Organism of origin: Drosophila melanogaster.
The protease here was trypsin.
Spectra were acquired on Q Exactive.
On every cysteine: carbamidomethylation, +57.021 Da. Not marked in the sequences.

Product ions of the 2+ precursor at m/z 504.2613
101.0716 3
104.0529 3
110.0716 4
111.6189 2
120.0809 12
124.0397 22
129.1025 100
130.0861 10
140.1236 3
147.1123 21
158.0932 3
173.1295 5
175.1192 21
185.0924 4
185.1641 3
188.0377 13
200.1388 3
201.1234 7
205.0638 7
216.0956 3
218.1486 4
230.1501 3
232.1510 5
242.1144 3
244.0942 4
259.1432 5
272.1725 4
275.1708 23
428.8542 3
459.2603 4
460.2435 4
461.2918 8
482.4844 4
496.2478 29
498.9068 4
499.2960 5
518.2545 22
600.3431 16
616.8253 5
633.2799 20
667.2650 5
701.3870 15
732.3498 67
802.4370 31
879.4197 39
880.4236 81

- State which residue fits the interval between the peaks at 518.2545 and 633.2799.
  That is a gap of 115.0254, so it matches aspartate (D) (residue mass 115.0269).

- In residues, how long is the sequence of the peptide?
  Length: 9 residues.

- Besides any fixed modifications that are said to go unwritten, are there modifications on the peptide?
  Nope.

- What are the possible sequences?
  KFVDNEGAK (confidence 99%)

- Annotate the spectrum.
  y1	147.1123
y2	218.1486
y3	275.1708
y5	518.2545
y6	633.2799
y7	732.3498
y8	879.4197
y1-H2O	129.1025
y1-NH3	130.0861
y2-H2O	200.1388
y2-NH3	201.1234
b2-NH3	259.1432
imm(F)	120.0809

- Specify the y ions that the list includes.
  y1, y2, y3, y5, y6, y7 and y8.

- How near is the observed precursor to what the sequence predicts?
  Referenced to the computed m/z of 504.2615, the error is -0.3 ppm.